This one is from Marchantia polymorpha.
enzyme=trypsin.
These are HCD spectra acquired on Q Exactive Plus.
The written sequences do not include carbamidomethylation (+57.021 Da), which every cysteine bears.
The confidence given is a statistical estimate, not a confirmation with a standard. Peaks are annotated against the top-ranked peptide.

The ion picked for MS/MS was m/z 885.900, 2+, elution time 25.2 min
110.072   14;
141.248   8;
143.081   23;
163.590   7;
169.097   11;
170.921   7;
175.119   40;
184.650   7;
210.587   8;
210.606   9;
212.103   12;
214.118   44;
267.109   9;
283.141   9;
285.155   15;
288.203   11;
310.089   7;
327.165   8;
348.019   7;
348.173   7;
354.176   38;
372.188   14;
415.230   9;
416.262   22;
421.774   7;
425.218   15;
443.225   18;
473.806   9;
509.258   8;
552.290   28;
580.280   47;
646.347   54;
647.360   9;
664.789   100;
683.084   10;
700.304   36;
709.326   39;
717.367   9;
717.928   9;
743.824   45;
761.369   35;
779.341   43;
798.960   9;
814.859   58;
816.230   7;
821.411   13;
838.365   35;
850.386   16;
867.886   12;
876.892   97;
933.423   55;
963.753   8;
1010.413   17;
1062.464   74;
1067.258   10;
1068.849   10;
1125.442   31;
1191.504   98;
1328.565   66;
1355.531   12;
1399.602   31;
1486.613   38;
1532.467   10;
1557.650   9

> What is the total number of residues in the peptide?
Its length is 17 residues.

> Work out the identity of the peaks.
175.119 [y1+ +R], 288.203 [y2+ +L], 416.262 [y3+ +Q], 646.347 [y5+ +TE], 761.369 [y6+ +D], 933.423 [y8+ +GD], 1062.464 [y9+ +E], 1191.504 [y10+ +E], 1328.565 [y11+ +H], 664.789 [y11++], 1399.602 [y12+ +A], 700.304 [y12++], 1486.613 [y13+ +S], 743.824 [y13++], 1557.650 [y14+ +A], 779.341 [y14++], 814.859 [y15++ +A], 850.386 [y16++ +A], 143.081 [b2+ +AA], 214.118 [b3+ +A], 285.155 [b4+ +A], 372.188 [b5+ +S], 443.225 [b6+ +A], 580.280 [b7+ +H], 709.326 [b8+ +E], 838.365 [b9+ +E], 1010.413 [b11+ +GD], 1125.442 [b12+ +D], 1355.531 [b14+ +TE], 354.176 [b5-H2O+], 425.218 [b6-H2O+], 415.230 [a6+], 552.290 [a7+], 876.892 [parent-H2O++], 267.109 [HE internal], 110.072 [imm. H]

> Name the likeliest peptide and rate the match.
AAAASAHEEGDDTEQLR, probability 0.99

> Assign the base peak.
You are looking at y11++ at m/z 664.789, which corresponds to the last 11 residues (HEEGDDTEQLR), charge 2+.

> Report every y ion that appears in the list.
y1, y2, y3, y5, y6, y8, y9, y10, y11, y12, y13, y14, y15 and y16.